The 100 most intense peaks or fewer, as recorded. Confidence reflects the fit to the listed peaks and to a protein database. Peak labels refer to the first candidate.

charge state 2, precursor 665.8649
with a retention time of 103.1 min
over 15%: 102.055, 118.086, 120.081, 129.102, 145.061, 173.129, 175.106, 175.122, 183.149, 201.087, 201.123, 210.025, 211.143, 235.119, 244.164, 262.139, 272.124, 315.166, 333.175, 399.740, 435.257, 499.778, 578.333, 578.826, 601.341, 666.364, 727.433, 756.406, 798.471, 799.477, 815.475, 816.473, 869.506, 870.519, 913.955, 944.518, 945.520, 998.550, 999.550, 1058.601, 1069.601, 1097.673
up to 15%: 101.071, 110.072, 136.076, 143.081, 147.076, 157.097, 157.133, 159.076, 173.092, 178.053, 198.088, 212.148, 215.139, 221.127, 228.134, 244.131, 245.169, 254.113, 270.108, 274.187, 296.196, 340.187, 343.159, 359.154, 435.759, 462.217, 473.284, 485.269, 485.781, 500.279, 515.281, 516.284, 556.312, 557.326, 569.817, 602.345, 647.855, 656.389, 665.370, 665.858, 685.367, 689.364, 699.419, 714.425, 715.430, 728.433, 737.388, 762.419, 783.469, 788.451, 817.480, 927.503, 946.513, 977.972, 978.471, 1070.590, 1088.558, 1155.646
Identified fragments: 118.086 y1, 175.106 y2, 262.139 y3, 333.175 y4, 462.217 y5, 201.123 b2, 557.326 b5, 656.389 b6, 727.433 b7, 798.471 b8, 399.740 b8 2+, 869.506 b9, 435.257 b9 2+, 998.550 b10, 499.778 b10 2+, 157.097 y2-H2O, 244.131 y3-H2O, 315.166 y4-H2O, 296.196 b3-H2O, 173.129 a2, 665.858 precursor 2+, 254.113 int AAE-H2O, 272.124 int AAE, 343.159 int AAAE, 359.154 int AEAS, 102.055 immonium E, 435.759 b9 2+ iso1, 500.279 b10 2+ iso1, 728.433 b7 iso1, 799.477 b8 iso1, 999.550 b10 iso1
Candidate sequences:
#1 LSIKDVAAAEASGV | 99%
PTMs: none
Molecular formula: C57H99N15O21
Neutral mass: 1329.715 Da
Order taken from the database: L1-S2, I3-D5

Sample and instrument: The material is from Pseudomonas aeruginosa PAO1. Recorded for this sample: strain: PAO1; material: cell lysate; medium: iron-starvation medium. Digested with trypsin. Mass spectrometer: Q Exactive.